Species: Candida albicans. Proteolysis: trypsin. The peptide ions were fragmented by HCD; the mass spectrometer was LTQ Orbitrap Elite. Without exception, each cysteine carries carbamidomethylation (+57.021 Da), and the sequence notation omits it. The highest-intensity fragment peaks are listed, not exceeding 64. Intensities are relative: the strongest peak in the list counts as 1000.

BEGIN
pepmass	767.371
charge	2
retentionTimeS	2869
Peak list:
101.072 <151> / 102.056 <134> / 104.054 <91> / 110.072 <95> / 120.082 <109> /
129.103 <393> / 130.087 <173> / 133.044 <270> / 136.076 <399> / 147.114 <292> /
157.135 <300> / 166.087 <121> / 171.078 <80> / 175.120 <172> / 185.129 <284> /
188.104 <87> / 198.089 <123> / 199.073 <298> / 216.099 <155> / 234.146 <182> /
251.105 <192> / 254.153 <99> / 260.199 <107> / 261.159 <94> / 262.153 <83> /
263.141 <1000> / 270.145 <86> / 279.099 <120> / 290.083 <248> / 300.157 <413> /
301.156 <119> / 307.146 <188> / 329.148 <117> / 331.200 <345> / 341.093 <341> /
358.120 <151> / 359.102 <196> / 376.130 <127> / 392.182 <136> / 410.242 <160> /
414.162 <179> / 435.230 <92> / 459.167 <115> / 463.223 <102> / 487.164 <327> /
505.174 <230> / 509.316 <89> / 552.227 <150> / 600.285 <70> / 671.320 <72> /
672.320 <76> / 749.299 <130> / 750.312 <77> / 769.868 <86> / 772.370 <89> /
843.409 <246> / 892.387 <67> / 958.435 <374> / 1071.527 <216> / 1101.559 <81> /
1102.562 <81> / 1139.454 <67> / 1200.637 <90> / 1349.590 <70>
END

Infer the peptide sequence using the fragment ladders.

Precursor m/z 767.371 at 2+ works out to 1532.727 Da neutral mass.

y series from the C-terminal end, starting value H2O + H+ (19.018):
y1 175.120: +156.102 = R
y2 262.153: +87.033 = S
y? 600.285: +338.132 = a stretch of undetermined residues
y? 671.320: +71.035 = A
y? 772.370: +101.050 = T
y? 843.409: +71.039 = A
y? 958.435: +115.026 = D
y? 1071.527: +113.092 = L/I
The gap from the last y ion to the whole peptide (MH+) is 462.21, which corresponds to a stretch of undetermined residues

b-ion series, N-terminus onward, starting at 1.007 (a proton):
b2 185.129: +184.122 = a mass that would fit A + L/I
b3 300.157: +115.028 = D
b4 463.223: +163.066 = Y

Result: [184.122]DYLDATA[338.132]SR, incomplete where a mass is shown. I and L are not distinguished.

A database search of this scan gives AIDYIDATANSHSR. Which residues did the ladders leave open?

The gap of 184.122 is AI, calculated 184.121.
The gap of 338.132 is NSH, calculated 338.134.
Calculated mass 1532.722 Da; observed 1532.727 Da.

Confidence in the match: 99%
Marked peaks: 110.072: imm. H, 136.076: imm. Y, 157.135: a2, 175.120: y1, 185.129: b2, 262.153: y2, 300.157: b3, 392.182: int(IDY), 463.223: b4, 600.285: y5, 671.320: y6, 772.370: y7, 843.409: y8, 958.435: y9, 1071.527: y10, 1349.590: y12